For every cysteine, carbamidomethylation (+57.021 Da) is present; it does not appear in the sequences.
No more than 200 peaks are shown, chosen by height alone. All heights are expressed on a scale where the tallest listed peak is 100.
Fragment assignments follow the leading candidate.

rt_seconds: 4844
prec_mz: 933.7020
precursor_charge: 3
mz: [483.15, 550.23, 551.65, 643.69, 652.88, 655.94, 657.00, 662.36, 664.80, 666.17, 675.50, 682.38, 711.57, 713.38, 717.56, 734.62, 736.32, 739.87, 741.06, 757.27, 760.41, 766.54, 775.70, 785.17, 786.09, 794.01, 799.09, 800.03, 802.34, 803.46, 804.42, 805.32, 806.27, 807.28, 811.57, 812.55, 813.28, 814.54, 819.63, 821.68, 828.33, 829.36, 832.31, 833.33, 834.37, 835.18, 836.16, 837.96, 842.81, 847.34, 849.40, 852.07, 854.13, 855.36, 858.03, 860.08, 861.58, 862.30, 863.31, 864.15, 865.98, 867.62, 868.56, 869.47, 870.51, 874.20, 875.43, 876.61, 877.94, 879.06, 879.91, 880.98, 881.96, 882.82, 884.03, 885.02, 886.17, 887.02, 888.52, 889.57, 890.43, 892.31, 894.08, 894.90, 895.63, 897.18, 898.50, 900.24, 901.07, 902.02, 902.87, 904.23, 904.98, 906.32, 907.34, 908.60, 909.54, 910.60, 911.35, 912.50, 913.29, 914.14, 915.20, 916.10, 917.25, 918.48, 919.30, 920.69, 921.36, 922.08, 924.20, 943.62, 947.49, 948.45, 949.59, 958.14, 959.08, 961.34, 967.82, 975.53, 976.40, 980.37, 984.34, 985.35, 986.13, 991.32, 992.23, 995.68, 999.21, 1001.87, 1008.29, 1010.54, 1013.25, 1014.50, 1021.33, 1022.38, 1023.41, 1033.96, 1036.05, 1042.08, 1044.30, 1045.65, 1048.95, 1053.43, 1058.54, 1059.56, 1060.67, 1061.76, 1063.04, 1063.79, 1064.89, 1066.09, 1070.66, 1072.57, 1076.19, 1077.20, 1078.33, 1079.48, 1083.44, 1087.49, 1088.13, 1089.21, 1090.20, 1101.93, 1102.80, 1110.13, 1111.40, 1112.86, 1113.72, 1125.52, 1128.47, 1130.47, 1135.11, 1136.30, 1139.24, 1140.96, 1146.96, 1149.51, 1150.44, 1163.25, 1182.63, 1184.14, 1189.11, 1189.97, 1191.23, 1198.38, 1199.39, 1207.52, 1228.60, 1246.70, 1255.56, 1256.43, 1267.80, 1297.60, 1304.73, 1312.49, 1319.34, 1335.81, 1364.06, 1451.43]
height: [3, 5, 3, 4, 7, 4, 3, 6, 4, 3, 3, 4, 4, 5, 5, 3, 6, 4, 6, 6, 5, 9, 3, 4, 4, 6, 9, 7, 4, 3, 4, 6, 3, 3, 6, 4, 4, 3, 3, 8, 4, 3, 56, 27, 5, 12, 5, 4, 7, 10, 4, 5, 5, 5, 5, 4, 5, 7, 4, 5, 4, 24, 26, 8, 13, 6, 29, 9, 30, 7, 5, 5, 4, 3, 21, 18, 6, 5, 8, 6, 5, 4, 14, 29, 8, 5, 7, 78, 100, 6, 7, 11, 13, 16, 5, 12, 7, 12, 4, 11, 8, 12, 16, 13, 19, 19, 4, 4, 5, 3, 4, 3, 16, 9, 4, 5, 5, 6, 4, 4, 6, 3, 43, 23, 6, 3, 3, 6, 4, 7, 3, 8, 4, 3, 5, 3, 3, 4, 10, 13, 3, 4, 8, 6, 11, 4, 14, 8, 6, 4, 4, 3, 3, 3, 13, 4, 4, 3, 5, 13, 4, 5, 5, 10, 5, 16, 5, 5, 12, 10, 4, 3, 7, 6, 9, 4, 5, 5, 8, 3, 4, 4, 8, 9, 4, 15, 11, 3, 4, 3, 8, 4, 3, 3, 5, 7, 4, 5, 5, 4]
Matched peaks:
  550.23 y4
  832.31 y7 +PGQ
  947.49 y8 +D
  1060.67 y9 +L
  1110.13 y18^2+
  867.62 y21^3+ +DS(+79.97)V
  961.34 b8
  870.51 b14^2+
  984.34 b16^2+ +LD
  1125.52 b19^2+ +PGQ
  1255.56 b21^2+ +FI
  877.94 b15-H3PO4^2+
  901.07 precursor-H3PO4^3+
  833.33 y7 isotope
  948.45 y8 isotope
  1061.76 y9 isotope
Top hit: AQDS(+79.97)VGRS(+79.97)DNEMCELDPGQFIDR (99%)
Molecular formula: C106H169N33O48P2S2 | Calculated mass: 2798.0714 Da | Error: +4.5 ppm | Share of listed intensity explained: 23% | Bond coverage: 8 of 22 | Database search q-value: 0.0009 | Neutral mass: 2798.084 Da | Order taken from the database: A1-Q2, D3-V5, G6-S8, D9-E14, P17-Q19, F20-I21, D22-R23

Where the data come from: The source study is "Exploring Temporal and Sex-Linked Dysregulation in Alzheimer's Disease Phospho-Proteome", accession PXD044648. The biological material was derived from Mus musculus. Experimental condition: material: hippocampus; time: 9 months of age; extract: TiO2-enriched phosphopeptides. Digestion of the proteins employed trypsin. Run on LTQ Orbitrap Elite, fragmented with CID. Fragment masses are of low resolution, good to about 0.5 m/z.